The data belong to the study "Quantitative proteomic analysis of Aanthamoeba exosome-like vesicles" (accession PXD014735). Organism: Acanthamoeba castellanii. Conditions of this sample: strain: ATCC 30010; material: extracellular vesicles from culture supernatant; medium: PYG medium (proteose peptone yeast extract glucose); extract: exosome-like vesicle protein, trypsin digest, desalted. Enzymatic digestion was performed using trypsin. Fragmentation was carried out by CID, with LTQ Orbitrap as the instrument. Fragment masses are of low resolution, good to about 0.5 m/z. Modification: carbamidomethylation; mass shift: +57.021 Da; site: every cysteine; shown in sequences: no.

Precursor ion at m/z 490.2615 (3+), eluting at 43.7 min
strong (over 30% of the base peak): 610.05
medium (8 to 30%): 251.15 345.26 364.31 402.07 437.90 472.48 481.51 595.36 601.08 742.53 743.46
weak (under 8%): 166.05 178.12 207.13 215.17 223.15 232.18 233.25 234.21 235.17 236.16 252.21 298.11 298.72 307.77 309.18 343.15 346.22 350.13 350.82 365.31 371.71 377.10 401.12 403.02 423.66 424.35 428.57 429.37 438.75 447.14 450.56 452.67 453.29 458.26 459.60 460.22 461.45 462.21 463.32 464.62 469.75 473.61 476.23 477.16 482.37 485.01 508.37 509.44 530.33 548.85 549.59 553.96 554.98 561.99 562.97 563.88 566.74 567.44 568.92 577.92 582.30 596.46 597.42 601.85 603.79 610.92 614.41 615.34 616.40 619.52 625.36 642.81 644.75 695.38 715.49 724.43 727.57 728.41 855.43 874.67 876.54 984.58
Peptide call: LHPHEIFSYLGR
Confidence: 99%
Chemical formula: C69H101N19O17; Explained intensity: 62%; Cleavages seen: 8 of 11; From protein: Proteasome subunit beta (ACA1_159830, L8HAD3); Location: 129-140; Order taken from the database: L1-H2, P3-H4, G11-R12
Annotation:
- 232.18: y2
- 345.26: y3
- 508.37: y4
- 595.36: y5
- 742.53: y6
- 371.71: y6^2+
- 984.58: y8
- 610.05: y10^2+
- 251.15: b2
- 614.41: b5
- 727.57: b6
- 364.31: b6^2+
- 437.90: b7^2+
- 481.51: b8^2+
- 562.97: b9^2+
- 619.52: b10^2+
- 724.43: y6-H2O
- 601.08: y10-H2O^2+
- 472.48: b8-H2O^2+
- 223.15: a2
- 509.44: y4 isotope
- 615.34: b5 isotope
- 728.41: b6 isotope